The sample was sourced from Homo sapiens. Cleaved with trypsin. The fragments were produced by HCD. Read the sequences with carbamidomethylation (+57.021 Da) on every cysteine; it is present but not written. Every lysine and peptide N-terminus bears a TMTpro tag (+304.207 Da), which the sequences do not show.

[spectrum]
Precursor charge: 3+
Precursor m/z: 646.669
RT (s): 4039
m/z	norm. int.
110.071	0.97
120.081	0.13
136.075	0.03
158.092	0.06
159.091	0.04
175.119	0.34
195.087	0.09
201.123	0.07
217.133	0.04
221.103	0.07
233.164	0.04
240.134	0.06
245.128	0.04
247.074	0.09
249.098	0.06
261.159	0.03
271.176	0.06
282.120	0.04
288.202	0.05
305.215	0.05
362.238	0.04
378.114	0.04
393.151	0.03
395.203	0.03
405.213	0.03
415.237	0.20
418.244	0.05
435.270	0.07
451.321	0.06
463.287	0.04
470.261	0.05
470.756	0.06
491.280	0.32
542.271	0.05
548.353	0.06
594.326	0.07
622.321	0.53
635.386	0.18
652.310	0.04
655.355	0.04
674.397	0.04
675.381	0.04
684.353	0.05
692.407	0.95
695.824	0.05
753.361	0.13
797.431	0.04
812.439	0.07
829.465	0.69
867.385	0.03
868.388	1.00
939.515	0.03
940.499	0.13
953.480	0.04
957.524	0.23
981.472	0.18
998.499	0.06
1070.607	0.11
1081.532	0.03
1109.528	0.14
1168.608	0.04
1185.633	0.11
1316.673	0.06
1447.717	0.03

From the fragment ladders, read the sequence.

From precursor m/z 646.669 and charge 3+, the neutral mass comes to 1936.985 Da.

The y-ion series, read from the C-terminus, with a start of 19.018 (water plus a proton):
y1 175.119: +156.101 = R
y2 288.202: +113.083 = L/I
y3 435.270: +147.068 = F
y4 548.353: +113.083 = L/I
y5 635.386: +87.033 = S
y6 692.407: +57.021 = G
y7 829.465: +137.058 = H
y8 957.524: +128.059 = Q
y9 1070.607: +113.083 = L/I
y10 1185.633: +115.026 = D
y11 1316.673: +131.040 = M
y12 1447.717: +131.044 = M
From the final y ion to the whole peptide (MH+): 490.28 = perhaps W, or A + D, or E + G, after taking off the terminal +304.21 (order unknown)

b series read N-terminus first; origin at a proton (1.007):
b1 362.238: +361.231 = G with the terminal +304.21
b2 491.280: +129.042 = E
b3 622.321: +131.041 = M
b4 753.361: +131.040 = M
b5 868.388: +115.027 = D
b6 981.472: +113.084 = L/I
b7 1109.528: +128.056 = Q

The sequence assigned to this spectrum is GEMMDLQHGSLFLR, and its computed mass is 1936.982 Da. Caveat: nothing in these steps tells L from I.

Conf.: high
Explained peaks:
- Imm-H, 110.071
- Imm-F, 120.081
- y1-NH3, 158.092
- y1, 175.119
- HG internal, 195.087
- SL internal, 201.123
- LF-CO internal, 233.164
- MD internal, 247.074
- LF internal, 261.159
- y2-NH3, 271.176
- HGS internal, 282.120
- y2, 288.202
- intact tag, 305.215
- b1, 362.238
- MMD internal, 378.114
- HGSL internal, 395.203
- GSLF internal, 405.213
- y7^2, 415.237
- y3-NH3, 418.244
- y3, 435.270
- a2, 463.287
- y8-H2O^2, 470.261
- y8-NH3^2, 470.756
- b2, 491.280
- y4, 548.353
- a3, 594.326
- b3, 622.321
- y5, 635.386
- b9^2, 652.310
- y6-H2O, 674.397
- y6-NH3, 675.381
- y6, 692.407
- b10^2, 695.824
- b4, 753.361
- y7-NH3, 812.439
- y7, 829.465
- b5, 868.388
- y8-H2O, 939.515
- y8-NH3, 940.499
- a6, 953.480
- y8, 957.524
- b6, 981.472
- y9, 1070.607
- a7, 1081.532
- b7, 1109.528
- y10-NH3, 1168.608
- y10, 1185.633
- y11, 1316.673
- y12, 1447.717